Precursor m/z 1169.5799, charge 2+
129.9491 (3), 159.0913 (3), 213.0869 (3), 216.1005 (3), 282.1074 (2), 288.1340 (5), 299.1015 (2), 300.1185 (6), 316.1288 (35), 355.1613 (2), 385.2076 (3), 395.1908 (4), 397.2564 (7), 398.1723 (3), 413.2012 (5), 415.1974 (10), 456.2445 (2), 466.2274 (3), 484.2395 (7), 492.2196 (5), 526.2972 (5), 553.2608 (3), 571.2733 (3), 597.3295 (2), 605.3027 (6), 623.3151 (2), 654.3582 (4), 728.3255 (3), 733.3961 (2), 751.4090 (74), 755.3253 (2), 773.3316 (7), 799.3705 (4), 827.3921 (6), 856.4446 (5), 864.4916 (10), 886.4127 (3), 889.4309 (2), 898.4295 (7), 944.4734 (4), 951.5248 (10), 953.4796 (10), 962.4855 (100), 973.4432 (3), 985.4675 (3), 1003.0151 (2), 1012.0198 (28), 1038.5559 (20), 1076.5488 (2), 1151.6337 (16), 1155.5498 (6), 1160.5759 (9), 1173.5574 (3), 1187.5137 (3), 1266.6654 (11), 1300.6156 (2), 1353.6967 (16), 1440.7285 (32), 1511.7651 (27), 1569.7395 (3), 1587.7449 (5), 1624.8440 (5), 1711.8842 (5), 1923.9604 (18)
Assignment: WEVPDSLASSDLSSLPGAEHLK - very strong
Mods: none; Elemental formula: C103H160N26O36; Error: -1.5 ppm; Matched intensity: 89%; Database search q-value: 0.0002; Measured neutral mass: 2337.145 Da; Order not shown by the fragments: P4-D5, H20-K22
Fragment annotation: 962.4855 y19²⁺ | 751.4090 y7 | 316.1288 b2 | 1440.7285 y14 | 1012.0198 y20²⁺ | 1511.7651 y15 | 1038.5559 y10 | 1923.9604 y19 | 1353.6967 y13 | 1151.6337 y11 | 1266.6654 y12 | 951.5248 y9 | 864.4916 y8 | 415.1974 b3 | 953.4796 y19-H2O²⁺ | 1160.5759 precursor-H2O²⁺ | 397.2564 y3 | 898.4295 b8 | 484.2395 int(PDSLA) | 827.3921 b7 | 605.3027 int(PGAEHL) | 300.1185 int(PDS) | 1711.8842 y17 | 1624.8440 y16 | 288.1340 a2 | 1587.7449 b15 | 526.2972 y4 | 413.2012 int(PDSL) | 492.2196 int(PGAEH) | 856.4446 y17²⁺ | 654.3582 y6 | 985.4675 b9 | 159.0913 W immonium | 1569.7395 b15-H2O | 571.2733 int(PDSLAS) | 1187.5137 b11 | 213.0869 int(PD) | 385.2076 int(SSLP) | 282.1074 int(PDS-H2O) | 733.3961 y7-H2O | 1003.0151 y20-H2O²⁺ | 355.1613 int(PGAE) | 597.3295 y5 | 1076.5488 y21²⁺

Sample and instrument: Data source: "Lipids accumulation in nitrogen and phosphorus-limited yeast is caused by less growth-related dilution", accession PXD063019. Organisms in this study: Yarrowia lipolytica and Rhodotorula toruloides. Experimental condition: strain: IFO0880; material: cells; method: label-free data-dependent acquisition, Orbitrap Fusion Lumos. Proteins were cut into peptides with trypsin. Fragmented by HCD.